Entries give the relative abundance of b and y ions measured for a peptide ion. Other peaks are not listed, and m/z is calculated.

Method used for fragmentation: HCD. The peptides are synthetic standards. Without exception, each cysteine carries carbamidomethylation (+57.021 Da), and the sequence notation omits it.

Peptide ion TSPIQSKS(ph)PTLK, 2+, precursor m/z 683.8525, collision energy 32
147.113 25 y1
189.087 14 b2
260.197 12 y2
286.140 5 b3
458.297 64 y4
484.744 11 y8++
589.813 100 y10++
625.296 15 y5
633.329 15 y11++
753.391 6 y6
840.423 25 y7
1178.618 13 y10

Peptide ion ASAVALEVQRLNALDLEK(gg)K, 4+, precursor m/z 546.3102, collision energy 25
147.113 9 y1
159.076 32 b2
230.114 13 b3
316.192 8 y4++
329.182 24 b4
373.706 5 y5++
389.251 19 y2
400.219 12 b5
430.248 10 y6++
465.766 4 y7++
513.291 18 b10++
514.298 8 y12+++
518.293 38 y3
557.313 20 y13+++
595.007 41 y14+++
618.686 28 y15+++
626.854 15 b12++
631.377 33 y4
642.346 8 b7
651.709 19 y16+++
657.380 11 y10++
662.373 36 b13++
675.388 7 y17+++
721.410 38 y11++
741.414 8 b8
746.404 94 y5
770.944 58 y12++
835.465 100 y13++
859.488 12 y6
892.007 32 y14++
927.526 66 y15++
930.525 7 y7

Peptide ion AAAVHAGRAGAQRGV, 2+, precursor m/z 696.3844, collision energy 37
143.081 28 b2
214.119 100 b3
313.187 13 b4
331.209 9 y3
450.246 46 b5
471.765 11 y10++
521.283 29 b6
531.284 8 b12++
540.294 27 y11++
587.326 17 y6
589.829 13 y12++
609.334 33 b13++
625.347 11 y13++
637.845 13 b14++
658.363 32 y7
734.406 10 b8
862.464 5 b10
871.486 8 y9
933.501 9 b11
942.523 9 y10
1061.560 8 b12
1079.582 14 y11

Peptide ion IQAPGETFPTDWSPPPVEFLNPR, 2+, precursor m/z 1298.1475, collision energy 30
175.119 3 y1
242.150 10 b2
272.172 18 y2
313.187 7 b3
386.215 8 y3
499.299 4 y4
596.304 4 b6
646.367 12 y5
697.352 5 b7
775.410 7 y6
844.420 9 b8
876.441 2 y15++
949.975 2 y16++
971.531 7 y8
1068.584 17 y9
1142.058 12 y20++
1165.636 100 y10
1177.576 3 y21++
1252.668 27 y11
1430.659 3 b13
1438.748 14 y12
1553.775 3 y13
1654.822 2 y14
1751.875 16 y15
1898.944 2 y16

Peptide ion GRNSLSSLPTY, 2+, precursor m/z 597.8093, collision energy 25
182.081 6 y1
283.129 5 y2
380.182 64 y3
408.222 2 b8++
456.749 4 b9++
493.266 3 y4
507.272 4 b10++
528.289 3 b5
615.321 3 b6
702.353 7 b7
815.437 100 b8
1013.537 6 b10